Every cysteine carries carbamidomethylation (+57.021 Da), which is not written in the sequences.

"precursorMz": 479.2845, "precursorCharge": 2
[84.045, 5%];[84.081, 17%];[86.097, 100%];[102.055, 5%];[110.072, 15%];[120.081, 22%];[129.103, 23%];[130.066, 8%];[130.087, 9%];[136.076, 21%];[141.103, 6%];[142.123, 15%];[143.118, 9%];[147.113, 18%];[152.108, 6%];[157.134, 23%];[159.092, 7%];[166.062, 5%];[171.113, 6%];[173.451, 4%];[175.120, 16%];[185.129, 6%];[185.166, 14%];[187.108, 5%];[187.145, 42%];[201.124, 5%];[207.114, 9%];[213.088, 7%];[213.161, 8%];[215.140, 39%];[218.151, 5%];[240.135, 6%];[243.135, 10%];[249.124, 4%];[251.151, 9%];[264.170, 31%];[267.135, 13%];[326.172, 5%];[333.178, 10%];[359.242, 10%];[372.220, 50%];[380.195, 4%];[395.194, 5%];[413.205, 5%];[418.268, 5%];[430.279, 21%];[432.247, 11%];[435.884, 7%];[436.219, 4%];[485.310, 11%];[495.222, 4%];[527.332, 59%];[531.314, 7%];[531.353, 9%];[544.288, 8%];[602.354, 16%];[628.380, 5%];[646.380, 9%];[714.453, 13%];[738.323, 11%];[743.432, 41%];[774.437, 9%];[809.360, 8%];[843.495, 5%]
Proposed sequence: ITPDLSIAK (99%)
Modified residues: none; Calculated monoisotopic mass: 956.5542 Da; Precursor error: +0.2 ppm; Cleavages seen: 6 of 8; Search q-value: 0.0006; Neutral mass: 956.554 Da
Explained peaks: 86.097 (imm(L/I)), 372.220 (y7++), 187.145 (a2), 743.432 (y7), 215.140 (b2), 129.103 (y1-H2O), 147.113 (y1), 84.081 (imm(K-NH3)), 646.380 (y6), 531.353 (y5), 130.087 (y1-NH3), 201.124 (y2-NH3), 413.205 (int(PDLS)), 218.151 (y2), 326.172 (int(PDL)), 418.268 (y4)

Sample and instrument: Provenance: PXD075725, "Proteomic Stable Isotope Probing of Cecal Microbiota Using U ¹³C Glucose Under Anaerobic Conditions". Sample details: organism: mouse cecal microbiota; treatment: 100% U-13C glucose labelling; medium: deoxygenated M9 medium with 0.3 g/L sodium thioglycolate; setting: anaerobic incubation. The proteins underwent trypsin digestion. The spectra come from Orbitrap Fusion Lumos, and fragmentation was by HCD.